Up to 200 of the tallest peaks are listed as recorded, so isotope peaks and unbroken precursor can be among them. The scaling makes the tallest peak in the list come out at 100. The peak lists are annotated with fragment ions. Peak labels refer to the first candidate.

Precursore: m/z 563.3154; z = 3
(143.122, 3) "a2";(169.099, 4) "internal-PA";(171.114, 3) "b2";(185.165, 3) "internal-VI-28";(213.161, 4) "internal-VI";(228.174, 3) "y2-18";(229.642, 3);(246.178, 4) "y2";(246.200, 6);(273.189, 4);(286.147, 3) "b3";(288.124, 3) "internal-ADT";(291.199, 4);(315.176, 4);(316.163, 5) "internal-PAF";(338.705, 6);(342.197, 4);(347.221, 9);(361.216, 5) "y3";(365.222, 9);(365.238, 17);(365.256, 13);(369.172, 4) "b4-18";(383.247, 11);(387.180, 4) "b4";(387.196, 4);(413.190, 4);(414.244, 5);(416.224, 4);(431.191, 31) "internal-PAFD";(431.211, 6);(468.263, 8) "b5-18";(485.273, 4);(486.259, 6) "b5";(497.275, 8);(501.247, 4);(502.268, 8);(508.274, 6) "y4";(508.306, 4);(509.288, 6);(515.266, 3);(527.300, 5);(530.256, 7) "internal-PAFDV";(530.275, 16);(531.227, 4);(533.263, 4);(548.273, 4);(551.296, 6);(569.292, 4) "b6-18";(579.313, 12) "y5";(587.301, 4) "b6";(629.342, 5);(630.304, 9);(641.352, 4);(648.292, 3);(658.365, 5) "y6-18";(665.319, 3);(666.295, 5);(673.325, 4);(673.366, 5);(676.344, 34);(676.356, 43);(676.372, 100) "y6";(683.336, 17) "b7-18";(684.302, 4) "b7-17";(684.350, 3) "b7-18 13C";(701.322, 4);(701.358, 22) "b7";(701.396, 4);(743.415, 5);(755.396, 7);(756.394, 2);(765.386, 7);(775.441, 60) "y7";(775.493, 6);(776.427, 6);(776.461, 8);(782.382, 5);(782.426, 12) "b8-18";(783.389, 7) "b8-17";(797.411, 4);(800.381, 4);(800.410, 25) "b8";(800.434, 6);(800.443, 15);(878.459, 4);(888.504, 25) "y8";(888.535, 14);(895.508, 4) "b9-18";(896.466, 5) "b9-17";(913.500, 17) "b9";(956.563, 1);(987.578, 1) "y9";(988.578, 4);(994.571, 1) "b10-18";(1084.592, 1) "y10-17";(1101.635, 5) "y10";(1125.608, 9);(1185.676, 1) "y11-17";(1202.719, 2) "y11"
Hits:
1. VADTVTNVIVPAFDVK (secure)
Molecular formula: C77H126N18O24; Share of listed intensity explained: 51%; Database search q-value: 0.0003; Measured neutral mass: 1686.924 Da

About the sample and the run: Species in the dataset: Arabidopsis thaliana and Zea mays. The digest was prepared with trypsin. The spectra were recorded on TripleTOF 5600.